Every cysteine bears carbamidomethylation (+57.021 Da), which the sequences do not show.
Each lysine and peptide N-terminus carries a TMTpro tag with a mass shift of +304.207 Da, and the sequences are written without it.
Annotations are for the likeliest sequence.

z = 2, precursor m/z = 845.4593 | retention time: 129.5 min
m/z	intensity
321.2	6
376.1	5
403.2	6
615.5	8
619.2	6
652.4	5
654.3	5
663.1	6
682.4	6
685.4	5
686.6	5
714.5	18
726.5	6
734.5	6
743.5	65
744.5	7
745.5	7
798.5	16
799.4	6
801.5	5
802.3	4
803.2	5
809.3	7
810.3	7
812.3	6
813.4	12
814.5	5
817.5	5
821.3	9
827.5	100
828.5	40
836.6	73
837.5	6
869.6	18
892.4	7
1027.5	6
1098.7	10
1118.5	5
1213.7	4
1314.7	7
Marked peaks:
- 376.1: b1
- 403.2: y3-NH3
- 663.1: y6
- 685.4: b4
- 798.5: b5
- 799.4: b5 13C
- 803.2: y8-H2O
- 821.3: y8
- 836.6: prec-H2O²⁺
- 869.6: b6
- 892.4: y9
- 1027.5: b8
- 1098.7: b9
- 1118.5: y11
- 1213.7: b10
- 1314.7: y13
Top hit: APVLLAGTADGNTW
Certainty: 0.99
Mods: only the fixed ones | Molecular formula: C70[13C]7H121N17[15N]2O23 | Calculated monoisotopic mass: 1688.9058 Da | Mass error: -1.1 ppm | Explained intensity: 35% | Protein: Angio-associated migratory cell protein (AAMP, Q13685) | Position in protein: 186-199 | Observed mass: 1688.904 Da

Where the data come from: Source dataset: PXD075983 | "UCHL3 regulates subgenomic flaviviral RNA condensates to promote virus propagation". Source organism: Homo sapiens. Sample details: strain: HEK293; material: streptavidin pulldown of cell lysate; extract: biotinylated proteins (BASU proximity labelling, streptavidin enrichment); mixed conditions: ZIKV sfRNA-BoxB or control RNA motif, Zika virus or mock infection. For digestion, trypsin was used. MS instrument: Q Exactive HF | fragmentation: CID. The fragment scans are low resolution (about ±0.5 m/z).